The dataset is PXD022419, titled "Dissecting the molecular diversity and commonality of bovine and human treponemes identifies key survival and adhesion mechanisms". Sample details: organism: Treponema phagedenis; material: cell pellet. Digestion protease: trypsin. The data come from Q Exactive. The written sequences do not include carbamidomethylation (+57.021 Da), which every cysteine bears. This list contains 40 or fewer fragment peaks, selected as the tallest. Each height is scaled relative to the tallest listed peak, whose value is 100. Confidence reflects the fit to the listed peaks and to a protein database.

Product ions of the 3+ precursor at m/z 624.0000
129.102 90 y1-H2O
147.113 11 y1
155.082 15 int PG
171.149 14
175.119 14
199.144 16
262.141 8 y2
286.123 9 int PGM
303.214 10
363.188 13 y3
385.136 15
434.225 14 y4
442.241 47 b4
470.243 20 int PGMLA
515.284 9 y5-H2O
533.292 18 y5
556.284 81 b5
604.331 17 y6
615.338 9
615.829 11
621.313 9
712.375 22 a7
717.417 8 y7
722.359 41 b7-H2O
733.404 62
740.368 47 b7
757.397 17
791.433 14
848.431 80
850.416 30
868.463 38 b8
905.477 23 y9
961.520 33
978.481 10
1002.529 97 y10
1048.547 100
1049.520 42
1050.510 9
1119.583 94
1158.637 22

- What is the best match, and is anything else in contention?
  RVADNPSKPGMLAVATDK
How sure: firm, 99%
Probably co-isolated: VVAQQTANFNR, 2+, precursor 624.33. Ions: 175.119: y1, 199.144: b2, 621.313: y5, 850.416: y7, 978.481: y8, 1049.520: y9